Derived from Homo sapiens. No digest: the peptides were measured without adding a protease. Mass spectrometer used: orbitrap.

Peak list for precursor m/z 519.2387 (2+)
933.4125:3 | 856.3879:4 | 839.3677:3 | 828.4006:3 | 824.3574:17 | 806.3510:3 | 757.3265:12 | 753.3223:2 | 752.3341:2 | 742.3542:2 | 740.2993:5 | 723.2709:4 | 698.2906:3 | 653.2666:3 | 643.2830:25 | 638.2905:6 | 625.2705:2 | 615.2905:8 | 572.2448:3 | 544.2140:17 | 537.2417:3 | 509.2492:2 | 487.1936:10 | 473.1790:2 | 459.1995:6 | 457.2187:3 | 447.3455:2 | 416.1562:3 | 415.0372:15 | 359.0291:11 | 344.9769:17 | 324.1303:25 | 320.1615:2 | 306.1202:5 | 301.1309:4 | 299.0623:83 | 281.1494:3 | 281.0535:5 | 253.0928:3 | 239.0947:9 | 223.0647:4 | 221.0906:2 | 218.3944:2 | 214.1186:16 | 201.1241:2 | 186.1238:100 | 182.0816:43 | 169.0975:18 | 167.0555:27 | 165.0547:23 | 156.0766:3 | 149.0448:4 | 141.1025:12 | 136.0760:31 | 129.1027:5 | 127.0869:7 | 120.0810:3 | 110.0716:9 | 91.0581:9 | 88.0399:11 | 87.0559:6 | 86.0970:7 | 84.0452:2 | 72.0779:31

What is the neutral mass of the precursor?
Multiplying (m/z − 1.00728) by 2 gives a neutral mass of 1036.463 Da.

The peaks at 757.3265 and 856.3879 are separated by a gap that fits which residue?
The difference is 99.0614, which corresponds to valine (V), residue mass 99.0684.

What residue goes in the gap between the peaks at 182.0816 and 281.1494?
Observed 99.0678, residue mass 99.0684, matched to valine (V).

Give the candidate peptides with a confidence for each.
NVADHYGVY
Certainty: 99%

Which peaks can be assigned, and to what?
182.0816 -> y1, 281.1494 -> y2, 638.2905 -> y5, 753.3223 -> y6, 824.3574 -> y7, 214.1186 -> b2, 537.2417 -> b5, 757.3265 -> b7, 856.3879 -> b8, 320.1615 -> y3-H2O, 806.3510 -> y7-H2O, 740.2993 -> b7-NH3, 839.3677 -> b8-NH3, 87.0559 -> a1, 186.1238 -> a2, 509.2492 -> a5, 828.4006 -> a8, 221.0906 -> int(YG), 253.0928 -> int(DH), 301.1309 -> int(HY), 324.1303 -> int(ADH), 416.1562 -> int(DHY), 457.2187 -> int(HYGV), 473.1790 -> int(DHYG), 487.1936 -> int(ADHY), 88.0399 -> immonium D, 110.0716 -> immonium H, 136.0760 -> immonium Y

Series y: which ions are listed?
y1, y2, y5, y6 and y7.